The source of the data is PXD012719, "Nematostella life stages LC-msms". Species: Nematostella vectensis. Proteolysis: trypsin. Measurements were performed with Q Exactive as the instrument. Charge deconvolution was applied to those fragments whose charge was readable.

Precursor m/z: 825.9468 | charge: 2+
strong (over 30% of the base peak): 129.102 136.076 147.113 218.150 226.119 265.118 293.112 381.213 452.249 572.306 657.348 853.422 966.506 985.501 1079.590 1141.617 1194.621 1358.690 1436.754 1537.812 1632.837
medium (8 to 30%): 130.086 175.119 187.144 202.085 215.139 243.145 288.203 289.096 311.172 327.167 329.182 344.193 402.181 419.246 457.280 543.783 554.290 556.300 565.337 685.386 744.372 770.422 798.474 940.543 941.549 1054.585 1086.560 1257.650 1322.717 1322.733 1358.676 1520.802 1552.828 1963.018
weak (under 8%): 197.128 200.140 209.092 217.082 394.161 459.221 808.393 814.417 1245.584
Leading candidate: ITNKDIIC(cam)QIAYAK - confident, 99%
Monoisotopic mass: 1649.8811 Da
From protein: Large ribosomal subunit protein uL18 (NEMVEDRAFT_v1g179973, A7RMX8)
Species: Nematostella vectensis
Measured neutral mass: 1649.879 Da
Order not shown by the fragments: C8-Q9
Labelled peaks: 129.102 -> y1-H2O | 130.086 -> y1-NH3 | 136.076 -> Imm-Y | 147.113 -> y1 | 187.144 -> a2 | 197.128 -> b2-H2O | 200.140 -> y2-H2O | 215.139 -> b2 | 218.150 -> y2 | 243.145 -> int(NK) | 289.096 -> int(C(cam)Q) | 311.172 -> b3-H2O | 329.182 -> b3 | 344.193 -> int(TNK) | 381.213 -> y3 | 402.181 -> int(IC(cam)Q) | 452.249 -> y4 | 457.280 -> b4 | 459.221 -> int(TNKD) | 543.783 -> b9 2+ | 554.290 -> b5-H2O | 565.337 -> y5 | 572.306 -> b5 | 685.386 -> b6 | 744.372 -> b13-NH3 2+ | 798.474 -> b7 | 853.422 -> y7 | 966.506 -> y8 | 1079.590 -> y9 | 1086.560 -> b9 | 1194.621 -> y10 | 1322.717 -> y11 | 1436.754 -> y12 | 1537.812 -> y13